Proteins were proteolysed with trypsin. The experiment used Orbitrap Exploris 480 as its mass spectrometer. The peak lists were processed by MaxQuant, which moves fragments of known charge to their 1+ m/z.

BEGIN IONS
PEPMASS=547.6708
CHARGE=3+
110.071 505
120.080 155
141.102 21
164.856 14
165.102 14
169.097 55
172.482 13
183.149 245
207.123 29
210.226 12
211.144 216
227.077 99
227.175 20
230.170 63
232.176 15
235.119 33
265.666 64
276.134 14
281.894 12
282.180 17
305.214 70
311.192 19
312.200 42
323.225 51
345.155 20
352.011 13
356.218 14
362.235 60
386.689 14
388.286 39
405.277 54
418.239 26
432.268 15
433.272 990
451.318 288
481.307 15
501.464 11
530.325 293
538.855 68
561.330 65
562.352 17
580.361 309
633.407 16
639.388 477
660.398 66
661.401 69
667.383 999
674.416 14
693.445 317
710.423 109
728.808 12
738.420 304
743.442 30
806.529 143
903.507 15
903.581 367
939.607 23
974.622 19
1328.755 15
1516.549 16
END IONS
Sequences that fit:
- [+304.2071]-GAPHAPLLEK[+304.2071]: secure
Calculated monoisotopic mass: 1639.9907 Da; Explained intensity: 84%; Bond coverage: 9 of 9; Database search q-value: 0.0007; Observed mass: 1639.991 Da
Fragment annotation:
- 667.383: b4
- 433.272: b2
- 110.071: immonium H
- 639.388: a4
- 903.581: y5
- 693.445: y3
- 580.361: y2
- 738.420: b5
- 530.325: b3
- 451.318: y1
- 183.149: int(PL-CO)
- 211.144: int(PL)
- 806.529: y4
- 710.423: a5
- 305.214: whole tag
- 362.235: b1
- 169.097: int(AP)
- 405.277: a2
- 235.119: int(PH)
- 207.123: int(PH-CO)
- 418.239: b6^2
- 141.102: int(AP-CO)
- 227.175: int(LL)
- 974.622: y6
- 562.352: y2-H2O
- 282.180: int(APL)
- 356.218: int(LLE)